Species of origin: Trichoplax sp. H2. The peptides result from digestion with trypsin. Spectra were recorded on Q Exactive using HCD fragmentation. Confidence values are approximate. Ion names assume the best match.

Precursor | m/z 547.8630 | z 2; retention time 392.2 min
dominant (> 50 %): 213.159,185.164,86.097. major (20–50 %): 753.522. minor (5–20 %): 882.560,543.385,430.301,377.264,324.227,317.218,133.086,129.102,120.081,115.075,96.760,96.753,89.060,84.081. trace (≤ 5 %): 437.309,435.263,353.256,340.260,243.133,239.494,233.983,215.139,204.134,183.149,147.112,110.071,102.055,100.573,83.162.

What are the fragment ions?
147.112	y1
204.134	y2
317.218	y3
430.301	y4
543.385	y5
753.522	y7
377.264	y7^2
882.560	y8
213.159	b2
129.102	y1-H2O
185.164	a2
215.139	internal LE-CO
243.133	internal LE
324.227	internal PIL
340.260	internal ILL
437.309	internal PILL
84.081	immonium K-NH3
86.097	immonium L/I
102.055	immonium E

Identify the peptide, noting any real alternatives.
{"VLEPILLLGK": "firm, 99%"}